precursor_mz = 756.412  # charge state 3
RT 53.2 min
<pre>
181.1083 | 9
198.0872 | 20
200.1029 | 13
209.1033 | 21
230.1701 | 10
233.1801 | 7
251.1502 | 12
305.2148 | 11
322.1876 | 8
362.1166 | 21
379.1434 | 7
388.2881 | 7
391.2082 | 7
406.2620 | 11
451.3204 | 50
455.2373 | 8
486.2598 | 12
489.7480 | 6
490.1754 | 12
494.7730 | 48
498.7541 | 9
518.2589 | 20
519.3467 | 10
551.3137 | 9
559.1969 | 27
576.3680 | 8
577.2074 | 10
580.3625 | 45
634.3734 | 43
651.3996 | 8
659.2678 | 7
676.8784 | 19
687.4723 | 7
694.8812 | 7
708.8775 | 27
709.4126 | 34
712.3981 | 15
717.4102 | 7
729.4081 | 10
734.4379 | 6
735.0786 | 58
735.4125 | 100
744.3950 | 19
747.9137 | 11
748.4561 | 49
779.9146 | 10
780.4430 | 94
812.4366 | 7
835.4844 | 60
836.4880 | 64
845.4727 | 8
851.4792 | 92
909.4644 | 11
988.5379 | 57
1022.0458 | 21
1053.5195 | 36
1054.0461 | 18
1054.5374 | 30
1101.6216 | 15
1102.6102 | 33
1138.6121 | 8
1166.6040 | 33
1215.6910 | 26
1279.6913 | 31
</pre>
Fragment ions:
735.4125,precursor-64(3+)+i
780.4430,y4
851.4792,y5
735.0786,precursor-64(3+)
988.5379,y6
451.3204,y1
494.7730,y6(2+)
580.3625,y2
634.3734,b3
1053.5195,b7
1102.6102,b8-64
1166.6040,b8
1279.6913,b9
708.8775,b10(2+)
1215.6910,b9-64
209.1033,int. HA
744.3950,b11(2+)
1101.6216,y7
251.1502,int. IH
486.2598,y6-17(2+)
406.2620,b1
305.2148,whole tag
909.4644,b5
519.3467,b2
779.9146,b12(2+)
551.3137,y7(2+)
181.1083,int. HA-28
1138.6121,a8
322.1876,int. IHA
845.4727,b5-64
717.4102,b4-64
Proposed sequence: (+304.21)-TLDM(+15.99)QSGIIHAAEEK(+304.21) - 99%
Modified residues: a TMTpro tag on the N-terminus, oxidation on M4 and a TMTpro tag on K15 | Calculated monoisotopic mass: 2266.2124 Da | Intensity explained: 63% | Bond coverage: 12 of 14 | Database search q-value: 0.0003 | Protein match: 26S proteasome non-ATPase regulatory subunit 11 (Psmd11, Q8BG32) | Measured neutral mass: 2266.214 Da | Peptide ends: one end was not made by the enzyme | Residues the ladder does not order: M4-Q5, S6-G7

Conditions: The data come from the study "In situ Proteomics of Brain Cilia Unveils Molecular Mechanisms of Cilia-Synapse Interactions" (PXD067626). In terms of species, the sample is from Mus musculus. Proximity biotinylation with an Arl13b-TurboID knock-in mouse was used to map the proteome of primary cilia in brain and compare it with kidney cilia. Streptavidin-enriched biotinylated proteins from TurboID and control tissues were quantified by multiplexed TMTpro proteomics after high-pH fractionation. The digesting enzyme was trypsin. The experiment used HCD for fragmentation.